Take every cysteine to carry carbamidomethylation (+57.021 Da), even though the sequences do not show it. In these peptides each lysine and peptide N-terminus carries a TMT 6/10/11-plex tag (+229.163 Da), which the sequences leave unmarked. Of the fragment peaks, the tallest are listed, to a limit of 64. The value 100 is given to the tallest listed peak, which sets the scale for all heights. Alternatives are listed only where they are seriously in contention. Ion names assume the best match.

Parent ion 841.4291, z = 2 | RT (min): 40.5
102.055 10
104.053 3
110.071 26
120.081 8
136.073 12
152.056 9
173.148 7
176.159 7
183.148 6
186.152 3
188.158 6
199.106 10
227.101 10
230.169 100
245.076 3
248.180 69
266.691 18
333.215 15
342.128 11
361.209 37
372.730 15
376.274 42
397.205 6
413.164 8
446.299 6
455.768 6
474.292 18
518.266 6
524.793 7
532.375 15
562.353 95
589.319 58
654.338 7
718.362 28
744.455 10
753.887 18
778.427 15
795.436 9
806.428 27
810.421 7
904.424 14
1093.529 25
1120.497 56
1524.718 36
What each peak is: 376.27 [y1]; 562.35 [y2]; 778.43 [y4]; 1093.53 [y7]; 361.21 [b1]; 474.29 [b2]; 589.32 [b3]; 718.36 [b4]; 904.42 [b6]; 1120.50 [b8]; 333.22 [a1]; 446.30 [a2]; 245.08 [int. DE]; 102.06 [imm. E]; 104.05 [imm. M]; 230.17 [whole tag]
Candidates:
- MIDEGETDWK (prob. 99%)
Chemical formula: C68[13C]8H118N14[15N]2O24S
Precursor error: +0.1 ppm
Explained intensity: 58%
Protein: Inorganic pyrophosphatase (PPA1, Q15181)
Location: 146-155
Organism: Homo sapiens
Observed mass: 1680.844 Da
Residues whose order the peaks leave open: G5-E6, T7-D8

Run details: Taxonomy: Homo sapiens. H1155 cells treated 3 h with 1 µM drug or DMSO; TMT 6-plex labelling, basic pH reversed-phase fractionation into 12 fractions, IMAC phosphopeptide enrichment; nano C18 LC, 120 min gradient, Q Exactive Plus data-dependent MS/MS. Conditions of this sample: strain: NCI-H1155; material: cells; health: lung cancer cell line; dose: 1 µM; time: 3 h; extract: IMAC phosphopeptide enrichment; tmt channels: DMSO vehicle, foretinib, cabozantinib (duplicates each). Peptides were generated by digestion with trypsin.